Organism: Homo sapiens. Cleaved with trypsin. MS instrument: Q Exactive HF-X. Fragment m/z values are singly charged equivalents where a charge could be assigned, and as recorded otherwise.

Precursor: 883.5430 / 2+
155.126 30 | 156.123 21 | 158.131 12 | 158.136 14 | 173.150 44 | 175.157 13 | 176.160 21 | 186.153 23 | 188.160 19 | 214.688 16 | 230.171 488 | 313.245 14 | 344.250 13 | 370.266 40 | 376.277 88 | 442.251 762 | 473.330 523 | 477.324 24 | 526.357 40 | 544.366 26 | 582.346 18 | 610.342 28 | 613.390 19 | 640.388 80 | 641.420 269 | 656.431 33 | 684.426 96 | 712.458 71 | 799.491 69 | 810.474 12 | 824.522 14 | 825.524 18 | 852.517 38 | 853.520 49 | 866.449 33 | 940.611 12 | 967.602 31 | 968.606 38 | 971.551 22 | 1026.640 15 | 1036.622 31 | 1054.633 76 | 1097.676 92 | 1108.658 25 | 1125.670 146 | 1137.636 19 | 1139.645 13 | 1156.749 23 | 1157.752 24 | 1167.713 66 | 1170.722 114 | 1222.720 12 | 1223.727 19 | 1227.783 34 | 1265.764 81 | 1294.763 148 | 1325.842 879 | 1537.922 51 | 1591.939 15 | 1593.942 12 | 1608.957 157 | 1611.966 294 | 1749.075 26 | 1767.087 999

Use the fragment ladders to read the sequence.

The precursor's neutral mass is 1765.071 Da, given m/z 883.5430 and charge 2+.

y ladder from the C-terminus, baseline water + proton = 19.018:
y1 376.277: +357.259 = K(+229.16)
y2 473.330: +97.053 = P
y3 544.366: +71.036 = A
y4 641.420: +97.054 = P
y5 712.458: +71.038 = A
y6 799.491: +87.033 = S
y7 1156.749: +357.258 = K(+229.16)
y8 1227.783: +71.034 = A
What remains between the final y ion and the whole peptide (MH+)? 538.30 = a stretch that the mass alone does not identify

The b-ion series, read from the N-terminus, with a start of 1.007 (one proton):
b2 442.251: +441.244 = a gap consistent with D + P, after taking off the terminal +229.16
b4 610.342: +168.091 = a gap consistent with A + P
b5 967.602: +357.260 = K(+229.16)
b6 1054.633: +87.031 = S
b7 1125.670: +71.037 = A
b8 1222.720: +97.050 = P
(MH+ - H2O) less the final b ion: 525.35 = a stretch that the mass alone does not identify

Joining the ladders at b 442.251 and y 1227.783: 97.05 = P

These steps get as far as <gap 441.244>PAK[TMT6plex]SAPAPK[TMT6plex], leaving the gaps open.

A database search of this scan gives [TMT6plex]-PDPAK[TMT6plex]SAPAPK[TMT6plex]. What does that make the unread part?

The gap of 441.244 is [TMT6plex]-PD, calculated 441.243.
Total: 1765.071 Da calculated, 1765.071 Da from the precursor.

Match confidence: 0.99
Annotation: 230.171 [tag ion], 376.277 [y1], 442.251 [b2], 473.330 [y2], 526.357 [y3-H2O], 544.366 [y3], 582.346 [a4], 610.342 [b4], 613.390 [int(PAK[TMT6plex]S)], 641.420 [y4], 684.426 [int(PAK[TMT6plex]SA)], 712.458 [y5], 799.491 [y6], 967.602 [b5], 1026.640 [a6], 1036.622 [b6-H2O], 1054.633 [b6], 1097.676 [a7], 1125.670 [b7], 1156.749 [y7], 1157.752 [y7 13C], 1222.720 [b8], 1227.783 [y8]